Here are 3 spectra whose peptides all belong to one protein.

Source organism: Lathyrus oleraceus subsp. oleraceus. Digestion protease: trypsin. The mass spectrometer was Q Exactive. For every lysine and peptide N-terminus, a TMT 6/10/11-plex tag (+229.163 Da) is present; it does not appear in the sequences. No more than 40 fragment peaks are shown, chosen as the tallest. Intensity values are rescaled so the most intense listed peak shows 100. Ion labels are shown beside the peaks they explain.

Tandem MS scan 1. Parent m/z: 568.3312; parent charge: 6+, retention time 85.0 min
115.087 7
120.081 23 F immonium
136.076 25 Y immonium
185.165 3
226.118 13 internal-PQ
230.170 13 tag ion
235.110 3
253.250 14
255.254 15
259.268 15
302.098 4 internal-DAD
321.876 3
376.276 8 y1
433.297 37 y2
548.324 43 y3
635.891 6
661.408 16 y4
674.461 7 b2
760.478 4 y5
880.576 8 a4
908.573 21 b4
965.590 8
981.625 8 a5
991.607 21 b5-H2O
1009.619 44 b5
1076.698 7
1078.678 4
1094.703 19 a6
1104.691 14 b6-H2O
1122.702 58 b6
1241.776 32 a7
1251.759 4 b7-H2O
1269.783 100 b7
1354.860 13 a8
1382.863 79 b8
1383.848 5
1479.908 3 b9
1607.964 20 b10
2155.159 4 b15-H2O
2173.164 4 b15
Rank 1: SKPHTLFLPQYTDADFILVVLN(deam)GK
Reliability: 99%

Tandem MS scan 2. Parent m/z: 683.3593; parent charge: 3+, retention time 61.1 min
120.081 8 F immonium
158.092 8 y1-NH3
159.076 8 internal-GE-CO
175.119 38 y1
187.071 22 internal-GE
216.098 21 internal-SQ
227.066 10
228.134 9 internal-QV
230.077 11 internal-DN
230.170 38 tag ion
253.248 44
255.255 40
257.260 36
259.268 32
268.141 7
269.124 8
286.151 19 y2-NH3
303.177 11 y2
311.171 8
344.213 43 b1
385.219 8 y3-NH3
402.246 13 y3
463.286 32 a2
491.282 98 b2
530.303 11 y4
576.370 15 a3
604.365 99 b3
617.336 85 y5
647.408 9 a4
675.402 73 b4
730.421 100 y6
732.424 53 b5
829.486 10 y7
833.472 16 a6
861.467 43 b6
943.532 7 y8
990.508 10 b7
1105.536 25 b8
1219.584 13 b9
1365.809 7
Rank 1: NFLAGEEDNVISQVQR
Reliability: 99%

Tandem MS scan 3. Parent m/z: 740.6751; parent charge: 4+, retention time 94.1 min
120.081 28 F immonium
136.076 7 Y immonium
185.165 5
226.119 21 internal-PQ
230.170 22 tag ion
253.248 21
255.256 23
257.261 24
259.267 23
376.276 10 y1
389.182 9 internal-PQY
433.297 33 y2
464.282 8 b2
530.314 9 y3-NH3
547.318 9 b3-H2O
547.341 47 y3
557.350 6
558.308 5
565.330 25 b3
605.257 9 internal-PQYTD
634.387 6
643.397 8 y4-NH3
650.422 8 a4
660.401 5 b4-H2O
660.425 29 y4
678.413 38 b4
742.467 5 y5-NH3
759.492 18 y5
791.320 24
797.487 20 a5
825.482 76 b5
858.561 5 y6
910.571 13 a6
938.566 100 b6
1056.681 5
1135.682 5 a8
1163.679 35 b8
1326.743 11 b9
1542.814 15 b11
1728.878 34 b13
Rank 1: PHTLFLPQYTDADFILVVLNGK
Reliability: 99%

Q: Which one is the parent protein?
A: Vicilin 47k (vc-2, D3VNE2, Pisum sativum).

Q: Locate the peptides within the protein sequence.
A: SKPHTLFLPQYTDADFILVVLNGK (76-99), PHTLFLPQYTDADFILVVLNGK (78-99), NFLAGEEDNVISQVQR (388-403).

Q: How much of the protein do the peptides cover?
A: Coverage = 40/438 residues = 9%.